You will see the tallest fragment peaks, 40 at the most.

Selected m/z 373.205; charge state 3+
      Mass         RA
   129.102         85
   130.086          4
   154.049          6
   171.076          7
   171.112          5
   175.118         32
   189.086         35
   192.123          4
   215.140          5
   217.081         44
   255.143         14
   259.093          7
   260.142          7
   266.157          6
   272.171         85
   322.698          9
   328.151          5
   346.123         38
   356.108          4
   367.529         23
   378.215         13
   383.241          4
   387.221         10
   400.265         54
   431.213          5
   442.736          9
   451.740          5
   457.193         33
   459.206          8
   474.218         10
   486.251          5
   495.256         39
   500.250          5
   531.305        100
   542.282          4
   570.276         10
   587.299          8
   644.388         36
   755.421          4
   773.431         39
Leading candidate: KSEEIMKPR (prob. 99%)
PTMs: none | Molecular formula: C47H84N14O15S | Monoisotopic mass: 1116.5961 Da | Cleavages seen: 8 of 8 | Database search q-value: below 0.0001 | Precursor neutral mass: 1116.593 Da | Residues whose order the peaks leave open: none
Identified fragments: y4 at 531.305, y2 at 272.171, y3 at 400.265, int SE at 217.081, y8++ at 495.256, y6 at 773.431, int SEE at 346.123, y5 at 644.388, int SE-CO at 189.086, b4-NH3 at 457.193, y1 at 175.118, parent-NH3+++ at 367.529, y2-NH3 at 255.143, y6-H2O++ at 378.215, b4 at 474.218, y6++ at 387.221, b5-NH3 at 570.276, y5++ at 322.698, y7-H2O++ at 442.736, int SEEI at 459.206, b5 at 587.299, int EE at 259.093, int MK at 260.142, y4++ at 266.157, b3-NH3 at 328.151, y7++ at 451.740, y8-H2O++ at 486.251, y3-NH3++ at 192.123, y6-H2O at 755.421, y3-NH3 at 383.241

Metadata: The protein sample was treated with trypsin for digestion. MS/MS on Orbitrap Exploris 480, fragmentation by HCD.